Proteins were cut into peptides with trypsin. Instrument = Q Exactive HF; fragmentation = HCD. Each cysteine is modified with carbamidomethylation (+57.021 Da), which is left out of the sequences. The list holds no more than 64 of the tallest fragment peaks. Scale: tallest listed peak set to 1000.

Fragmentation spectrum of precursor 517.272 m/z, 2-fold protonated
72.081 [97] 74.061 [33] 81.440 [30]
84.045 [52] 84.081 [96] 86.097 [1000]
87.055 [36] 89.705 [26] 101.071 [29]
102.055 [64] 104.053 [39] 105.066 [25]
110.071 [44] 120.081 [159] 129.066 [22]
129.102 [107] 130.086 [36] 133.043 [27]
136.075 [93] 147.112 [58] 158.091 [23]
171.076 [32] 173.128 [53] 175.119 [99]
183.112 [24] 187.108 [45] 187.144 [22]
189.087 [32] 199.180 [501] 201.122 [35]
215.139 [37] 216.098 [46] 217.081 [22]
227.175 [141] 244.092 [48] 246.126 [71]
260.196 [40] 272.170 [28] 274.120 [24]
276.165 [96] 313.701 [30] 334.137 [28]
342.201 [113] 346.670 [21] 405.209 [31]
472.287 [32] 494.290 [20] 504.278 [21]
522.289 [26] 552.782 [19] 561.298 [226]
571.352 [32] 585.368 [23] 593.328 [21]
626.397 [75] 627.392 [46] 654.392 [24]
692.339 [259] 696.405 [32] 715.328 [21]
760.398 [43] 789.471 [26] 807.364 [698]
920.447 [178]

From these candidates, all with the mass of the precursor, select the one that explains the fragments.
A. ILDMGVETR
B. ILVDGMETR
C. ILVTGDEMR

A fits best. b and y ions that find a matching peak: 11 for A, 6 for B and 4 for C.

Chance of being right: 99%
Annotated peaks: 175.119: y1, 276.165: y2, 405.209: y3, 504.278: y4, 561.298: y5, 692.339: y6, 346.670: y6^2, 807.364: y7, 920.447: y8, 227.175: b2, 342.201: b3, 158.091: y1-17, 199.180: a2, 72.081: imm. V, 74.061: imm. T, 84.045: imm. E-18, 86.097: imm. L/I, 102.055: imm. E, 104.053: imm. M